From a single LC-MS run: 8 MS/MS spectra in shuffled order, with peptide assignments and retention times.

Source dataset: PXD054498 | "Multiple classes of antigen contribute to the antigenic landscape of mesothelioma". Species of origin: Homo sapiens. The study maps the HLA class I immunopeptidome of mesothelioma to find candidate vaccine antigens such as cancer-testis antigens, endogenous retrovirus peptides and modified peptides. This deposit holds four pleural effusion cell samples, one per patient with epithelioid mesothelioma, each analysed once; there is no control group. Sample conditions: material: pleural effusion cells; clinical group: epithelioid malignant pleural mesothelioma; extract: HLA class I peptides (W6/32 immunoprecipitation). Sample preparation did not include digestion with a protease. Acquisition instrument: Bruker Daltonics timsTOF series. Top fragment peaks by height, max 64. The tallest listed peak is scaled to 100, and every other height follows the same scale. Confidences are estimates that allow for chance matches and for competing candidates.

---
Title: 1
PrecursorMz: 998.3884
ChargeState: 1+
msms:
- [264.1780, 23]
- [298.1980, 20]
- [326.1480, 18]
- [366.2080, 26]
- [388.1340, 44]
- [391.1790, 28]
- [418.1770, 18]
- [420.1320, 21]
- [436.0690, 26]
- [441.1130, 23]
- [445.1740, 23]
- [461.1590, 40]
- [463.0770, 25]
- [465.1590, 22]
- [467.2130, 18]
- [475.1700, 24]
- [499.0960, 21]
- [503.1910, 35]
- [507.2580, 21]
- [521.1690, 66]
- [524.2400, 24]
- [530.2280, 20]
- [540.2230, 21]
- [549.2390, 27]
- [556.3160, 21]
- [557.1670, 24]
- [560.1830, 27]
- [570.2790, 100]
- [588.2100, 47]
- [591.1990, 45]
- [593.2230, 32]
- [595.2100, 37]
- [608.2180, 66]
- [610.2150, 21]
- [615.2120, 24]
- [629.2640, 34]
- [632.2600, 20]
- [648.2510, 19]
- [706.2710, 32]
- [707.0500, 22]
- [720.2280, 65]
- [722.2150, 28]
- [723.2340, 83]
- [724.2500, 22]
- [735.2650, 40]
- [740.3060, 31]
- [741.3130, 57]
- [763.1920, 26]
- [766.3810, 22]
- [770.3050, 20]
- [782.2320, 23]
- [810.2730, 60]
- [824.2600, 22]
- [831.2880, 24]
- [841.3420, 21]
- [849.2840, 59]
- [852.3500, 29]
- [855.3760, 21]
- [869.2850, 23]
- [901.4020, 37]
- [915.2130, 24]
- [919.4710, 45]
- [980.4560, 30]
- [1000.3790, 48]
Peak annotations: y4+ 391.1790, internal FDSD 465.1590, b4-H2O+ 503.1910, b4+ 521.1690, y6+ 593.2230, b5+ 608.2180, b6+ 723.2340, y7+ 740.3060, b7+ 810.2730, b8-H2O+ 849.2840
Suggested sequence: EEFDSDSGL (99%)
RT: 21.4 min

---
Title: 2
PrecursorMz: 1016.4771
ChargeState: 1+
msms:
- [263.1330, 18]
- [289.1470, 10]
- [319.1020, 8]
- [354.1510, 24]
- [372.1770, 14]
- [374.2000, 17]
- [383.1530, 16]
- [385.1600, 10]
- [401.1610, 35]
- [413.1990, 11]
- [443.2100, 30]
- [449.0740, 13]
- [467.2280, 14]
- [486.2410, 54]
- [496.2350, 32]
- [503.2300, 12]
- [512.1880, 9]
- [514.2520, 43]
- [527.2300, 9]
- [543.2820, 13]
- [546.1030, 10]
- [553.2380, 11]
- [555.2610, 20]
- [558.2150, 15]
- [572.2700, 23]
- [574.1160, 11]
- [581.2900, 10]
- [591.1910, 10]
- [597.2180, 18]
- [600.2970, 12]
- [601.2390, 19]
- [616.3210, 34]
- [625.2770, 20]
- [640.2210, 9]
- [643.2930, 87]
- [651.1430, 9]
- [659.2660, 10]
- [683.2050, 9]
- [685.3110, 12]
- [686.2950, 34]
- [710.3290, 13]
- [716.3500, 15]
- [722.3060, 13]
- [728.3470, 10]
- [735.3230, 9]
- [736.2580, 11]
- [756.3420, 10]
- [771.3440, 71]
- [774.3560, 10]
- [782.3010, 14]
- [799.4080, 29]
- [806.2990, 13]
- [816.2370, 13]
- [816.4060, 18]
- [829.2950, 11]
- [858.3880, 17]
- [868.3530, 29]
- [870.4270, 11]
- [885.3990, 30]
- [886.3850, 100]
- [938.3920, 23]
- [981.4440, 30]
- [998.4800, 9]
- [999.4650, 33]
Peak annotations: internal ELE 372.1770, y3+ 374.2000, b4-H2O+ 383.1530, b4+ 401.1610, internal EAEL 443.2100, b5-H2O+ 496.2350, y4+ 503.2300, b5+ 514.2520, y5+ 616.3210, b6-H2O+ 625.2770, b6+ 643.2930, y6-NH3+ 728.3470, b7+ 771.3440, y7+ 816.4060, b8-NH3+ 868.3530, b8+ 885.3990, precursor-H2O+ 998.4800, precursor-NH3+ 999.4650
Suggested sequence: AEAELEQNL (95%)
RT: 22.1 min

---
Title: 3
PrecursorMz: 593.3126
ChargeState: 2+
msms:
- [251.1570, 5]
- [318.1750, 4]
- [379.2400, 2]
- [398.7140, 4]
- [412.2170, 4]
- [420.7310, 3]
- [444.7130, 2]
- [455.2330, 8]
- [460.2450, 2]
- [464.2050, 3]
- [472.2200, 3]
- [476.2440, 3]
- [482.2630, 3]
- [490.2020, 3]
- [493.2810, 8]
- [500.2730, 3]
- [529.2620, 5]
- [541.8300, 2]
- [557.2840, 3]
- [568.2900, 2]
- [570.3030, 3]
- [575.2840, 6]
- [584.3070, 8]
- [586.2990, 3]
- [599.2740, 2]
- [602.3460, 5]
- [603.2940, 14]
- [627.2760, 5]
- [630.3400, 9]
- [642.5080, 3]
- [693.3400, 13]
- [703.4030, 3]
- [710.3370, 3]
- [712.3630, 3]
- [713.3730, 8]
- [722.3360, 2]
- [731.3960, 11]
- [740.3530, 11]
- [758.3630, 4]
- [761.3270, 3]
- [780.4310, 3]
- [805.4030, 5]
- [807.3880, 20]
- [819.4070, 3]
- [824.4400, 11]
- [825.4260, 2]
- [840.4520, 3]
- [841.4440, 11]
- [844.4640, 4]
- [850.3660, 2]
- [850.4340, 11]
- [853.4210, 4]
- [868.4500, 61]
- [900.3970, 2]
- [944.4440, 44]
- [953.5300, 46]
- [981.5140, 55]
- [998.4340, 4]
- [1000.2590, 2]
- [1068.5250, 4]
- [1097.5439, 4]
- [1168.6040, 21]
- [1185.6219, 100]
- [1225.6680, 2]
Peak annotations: y2+ 318.1750, b3+ 379.2400, y3+ 455.2330, y7-NH3++ 464.2050, b4-NH3+ 476.2440, b8-H2O++ 482.2630, internal HNHT 490.2020, b4+ 493.2810, y8++ 529.2620, precursor-H2O++ 584.3070, a5+ 602.3460, b5+ 630.3400, y5+ 693.3400, b6-H2O+ 713.3730, b6+ 731.3960, y6+ 807.3880, a7+ 840.4520, b7-H2O+ 850.4340, b7+ 868.4500, y7+ 944.4440, a8+ 953.5300, b8+ 981.5140, precursor+ 1185.6219
Suggested sequence: KIHNHTHIW (99%)
RT: 15.2 min

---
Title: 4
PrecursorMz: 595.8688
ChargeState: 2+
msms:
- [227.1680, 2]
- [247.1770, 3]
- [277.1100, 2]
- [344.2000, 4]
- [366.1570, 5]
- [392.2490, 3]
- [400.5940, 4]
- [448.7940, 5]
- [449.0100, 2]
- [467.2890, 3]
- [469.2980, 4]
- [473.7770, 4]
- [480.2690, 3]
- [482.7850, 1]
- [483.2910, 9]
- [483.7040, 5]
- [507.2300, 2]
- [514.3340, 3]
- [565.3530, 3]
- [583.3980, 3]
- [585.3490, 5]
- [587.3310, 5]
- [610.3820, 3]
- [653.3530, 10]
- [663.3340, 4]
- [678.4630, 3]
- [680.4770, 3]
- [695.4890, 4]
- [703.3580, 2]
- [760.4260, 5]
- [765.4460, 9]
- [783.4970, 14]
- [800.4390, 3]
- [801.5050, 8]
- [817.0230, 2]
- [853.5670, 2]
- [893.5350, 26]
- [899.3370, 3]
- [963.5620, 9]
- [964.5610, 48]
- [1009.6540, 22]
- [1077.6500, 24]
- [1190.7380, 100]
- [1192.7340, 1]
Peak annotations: b2+ 227.1680, y7++ 482.7850, b6-NH3+ 678.4630, b6+ 695.4890, y5+ 765.4460, y6+ 893.5350, y7+ 964.5610, b8+ 1009.6540, y8+ 1077.6500, precursor+ 1190.7380
Suggested sequence: ILAKIRWKY (99%)
RT: 26.8 min

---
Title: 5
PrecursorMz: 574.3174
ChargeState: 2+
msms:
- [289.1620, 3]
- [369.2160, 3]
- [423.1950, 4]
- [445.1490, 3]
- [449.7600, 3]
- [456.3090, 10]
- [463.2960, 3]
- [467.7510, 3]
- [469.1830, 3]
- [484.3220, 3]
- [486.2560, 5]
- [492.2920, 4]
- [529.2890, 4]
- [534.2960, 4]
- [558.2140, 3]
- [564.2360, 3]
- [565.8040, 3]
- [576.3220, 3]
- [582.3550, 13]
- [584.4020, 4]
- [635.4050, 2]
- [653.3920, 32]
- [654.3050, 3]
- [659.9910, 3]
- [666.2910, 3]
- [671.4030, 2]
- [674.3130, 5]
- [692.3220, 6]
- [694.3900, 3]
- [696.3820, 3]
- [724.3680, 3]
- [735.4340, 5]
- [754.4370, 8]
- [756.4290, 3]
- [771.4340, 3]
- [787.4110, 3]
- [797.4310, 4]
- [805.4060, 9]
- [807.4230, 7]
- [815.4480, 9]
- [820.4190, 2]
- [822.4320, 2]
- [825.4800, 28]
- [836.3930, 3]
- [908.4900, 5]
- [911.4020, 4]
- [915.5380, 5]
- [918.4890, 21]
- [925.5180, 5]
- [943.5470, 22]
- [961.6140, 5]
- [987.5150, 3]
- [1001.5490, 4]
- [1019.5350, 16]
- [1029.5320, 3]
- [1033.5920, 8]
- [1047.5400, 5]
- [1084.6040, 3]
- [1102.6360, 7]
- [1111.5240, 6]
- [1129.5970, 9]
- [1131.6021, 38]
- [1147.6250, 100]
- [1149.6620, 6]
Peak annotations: b4+ 456.3090, y4+ 564.2360, precursor-NH3++ 565.8040, b5+ 584.4020, y5-H2O+ 674.3130, y5+ 692.3220, y6-H2O+ 787.4110, y6+ 805.4060, a8+ 915.5380, y7+ 918.4890, b8-H2O+ 925.5180, b8+ 943.5470, y8+ 1019.5350, precursor+ 1147.6250
Suggested sequence: KTLLKTEEW (99%)
RT: 21.0 min

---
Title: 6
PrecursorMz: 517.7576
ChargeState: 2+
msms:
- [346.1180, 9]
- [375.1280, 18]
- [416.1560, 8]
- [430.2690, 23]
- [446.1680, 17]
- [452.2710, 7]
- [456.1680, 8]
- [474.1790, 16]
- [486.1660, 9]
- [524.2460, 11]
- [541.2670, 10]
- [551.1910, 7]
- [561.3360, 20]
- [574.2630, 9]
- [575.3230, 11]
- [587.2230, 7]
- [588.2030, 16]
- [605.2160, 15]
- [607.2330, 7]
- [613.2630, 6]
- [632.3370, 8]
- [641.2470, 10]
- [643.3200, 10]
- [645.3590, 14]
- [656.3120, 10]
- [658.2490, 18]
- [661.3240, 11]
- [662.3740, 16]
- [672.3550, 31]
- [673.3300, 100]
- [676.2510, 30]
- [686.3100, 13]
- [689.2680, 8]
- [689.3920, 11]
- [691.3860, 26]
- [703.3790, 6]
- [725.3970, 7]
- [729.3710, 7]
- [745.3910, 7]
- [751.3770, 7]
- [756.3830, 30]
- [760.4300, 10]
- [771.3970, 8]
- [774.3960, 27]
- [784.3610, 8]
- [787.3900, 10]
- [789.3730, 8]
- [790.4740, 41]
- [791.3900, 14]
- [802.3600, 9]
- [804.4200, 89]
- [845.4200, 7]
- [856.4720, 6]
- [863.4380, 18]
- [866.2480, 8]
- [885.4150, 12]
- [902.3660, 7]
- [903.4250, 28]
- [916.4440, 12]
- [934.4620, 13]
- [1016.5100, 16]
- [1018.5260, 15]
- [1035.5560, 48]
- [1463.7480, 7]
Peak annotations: b3+ 346.1180, internal DQM 375.1280, internal DQMA 446.1680, b4-H2O+ 456.1680, b4+ 474.1790, y5+ 561.3360, b5+ 605.2160, b6-H2O+ 658.2490, b6+ 676.2510, y6+ 689.3920, y7-NH3+ 787.3900, y7+ 804.4200, y8-NH3+ 916.4440
Suggested sequence: TEDQMAKVL (99%)
RT: 21.2 min

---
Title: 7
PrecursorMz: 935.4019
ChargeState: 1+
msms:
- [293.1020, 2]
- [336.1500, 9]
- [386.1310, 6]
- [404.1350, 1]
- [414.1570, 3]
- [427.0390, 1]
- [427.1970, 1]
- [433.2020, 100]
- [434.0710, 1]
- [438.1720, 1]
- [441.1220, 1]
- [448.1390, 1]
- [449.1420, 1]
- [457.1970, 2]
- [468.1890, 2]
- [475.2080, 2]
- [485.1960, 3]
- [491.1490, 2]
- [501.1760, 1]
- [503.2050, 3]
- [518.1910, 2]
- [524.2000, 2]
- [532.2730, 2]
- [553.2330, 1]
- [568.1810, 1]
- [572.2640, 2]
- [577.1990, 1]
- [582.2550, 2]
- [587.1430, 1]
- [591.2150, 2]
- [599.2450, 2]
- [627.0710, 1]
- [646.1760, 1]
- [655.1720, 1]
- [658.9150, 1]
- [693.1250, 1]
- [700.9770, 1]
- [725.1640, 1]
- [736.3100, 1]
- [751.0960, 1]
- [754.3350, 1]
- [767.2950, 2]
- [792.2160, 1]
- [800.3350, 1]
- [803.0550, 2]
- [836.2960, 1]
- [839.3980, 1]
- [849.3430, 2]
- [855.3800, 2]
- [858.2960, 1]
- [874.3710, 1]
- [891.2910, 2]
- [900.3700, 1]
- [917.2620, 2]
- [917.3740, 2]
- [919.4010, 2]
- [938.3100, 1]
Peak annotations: y3+ 336.1500, b4-H2O+ 386.1310, b4+ 404.1350, y4+ 433.2020, a5+ 475.2080, b5-H2O+ 485.1960, b5+ 503.2050, y5+ 532.2730, b6-H2O+ 582.2550, b8-H2O+ 736.3100, b8+ 754.3350, precursor-H2O+ 917.3740
Suggested sequence: NSDSVPPGY (99%)
RT: 14.0 min

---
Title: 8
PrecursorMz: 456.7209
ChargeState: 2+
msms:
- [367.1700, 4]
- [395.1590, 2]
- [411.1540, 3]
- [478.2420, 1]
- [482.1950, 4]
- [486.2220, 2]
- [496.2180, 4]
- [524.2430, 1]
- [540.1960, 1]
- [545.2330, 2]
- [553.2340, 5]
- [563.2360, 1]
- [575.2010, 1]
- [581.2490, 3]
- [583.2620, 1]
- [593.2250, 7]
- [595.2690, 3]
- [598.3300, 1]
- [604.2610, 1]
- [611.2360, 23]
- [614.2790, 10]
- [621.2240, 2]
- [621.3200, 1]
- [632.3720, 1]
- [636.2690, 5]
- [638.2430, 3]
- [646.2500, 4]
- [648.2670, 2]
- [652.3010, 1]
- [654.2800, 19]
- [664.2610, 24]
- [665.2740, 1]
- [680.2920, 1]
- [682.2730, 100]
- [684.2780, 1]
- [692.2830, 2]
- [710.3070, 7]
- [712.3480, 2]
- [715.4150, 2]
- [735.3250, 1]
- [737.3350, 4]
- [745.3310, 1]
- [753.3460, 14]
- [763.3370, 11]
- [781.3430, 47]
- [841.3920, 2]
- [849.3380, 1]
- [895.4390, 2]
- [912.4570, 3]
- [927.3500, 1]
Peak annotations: a4+ 367.1700, b4+ 395.1590, internal GHTD 411.1540, b5+ 496.2180, b6-H2O+ 593.2250, b6+ 611.2360, a7+ 654.2800, b7-H2O+ 664.2610, b7-H2O+ 13C 665.2740, b7+ 682.2730, y7+ 712.3480, a8+ 753.3460, b8-H2O+ 763.3370, b8+ 781.3430, y8+ 841.3920
Suggested sequence: AEGHTDAVL (99%)
RT: 12.7 min